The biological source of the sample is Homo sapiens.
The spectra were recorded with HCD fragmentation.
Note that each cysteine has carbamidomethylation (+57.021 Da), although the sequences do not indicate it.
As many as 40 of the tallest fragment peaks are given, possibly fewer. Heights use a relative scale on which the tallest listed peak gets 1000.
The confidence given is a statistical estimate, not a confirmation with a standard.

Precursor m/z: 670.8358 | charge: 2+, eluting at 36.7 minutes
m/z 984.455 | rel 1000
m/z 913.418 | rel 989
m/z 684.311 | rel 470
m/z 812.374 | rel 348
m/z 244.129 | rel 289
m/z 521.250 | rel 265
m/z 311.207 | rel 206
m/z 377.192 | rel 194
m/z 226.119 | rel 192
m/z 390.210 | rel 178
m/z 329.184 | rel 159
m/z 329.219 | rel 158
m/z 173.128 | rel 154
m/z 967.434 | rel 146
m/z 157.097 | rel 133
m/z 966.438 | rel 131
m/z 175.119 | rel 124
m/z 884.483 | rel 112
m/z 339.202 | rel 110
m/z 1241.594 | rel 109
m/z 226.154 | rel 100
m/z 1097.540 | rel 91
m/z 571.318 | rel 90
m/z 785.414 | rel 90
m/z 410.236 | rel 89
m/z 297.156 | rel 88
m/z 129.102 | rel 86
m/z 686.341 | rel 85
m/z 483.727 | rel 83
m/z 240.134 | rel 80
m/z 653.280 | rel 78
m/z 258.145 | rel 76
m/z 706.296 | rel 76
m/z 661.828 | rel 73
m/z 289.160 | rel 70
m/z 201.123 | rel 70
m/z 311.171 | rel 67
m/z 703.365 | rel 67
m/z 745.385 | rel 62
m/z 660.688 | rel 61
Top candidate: VGSIATQYMTNR - very strong
Modifications: none | Mass error: +1.2 ppm | Bonds covered: 11 of 11 | Precursor neutral mass: 1339.657 Da | Residues whose order the peaks leave open: none
Identified fragments:
m/z 129.102: a_2
m/z 157.097: b_2
m/z 173.128: int. SI-28
m/z 175.119: y_1
m/z 201.123: int. SI
m/z 226.119: b_3-18
m/z 240.134: int. GSI-18
m/z 244.129: b_3
m/z 258.145: int. GSI
m/z 289.160: y_2
m/z 329.184: int. GSIA
m/z 339.202: b_4-18
m/z 390.210: y_3
m/z 410.236: b_5-18
m/z 483.727: y_8-18^2+
m/z 521.250: y_4
m/z 661.828: parent-18^2+
m/z 684.311: y_5
m/z 812.374: y_6
m/z 913.418: y_7
m/z 966.438: y_8-18
m/z 967.434: y_8-17
m/z 984.455: y_8
m/z 1097.540: y_9
m/z 1241.594: y_11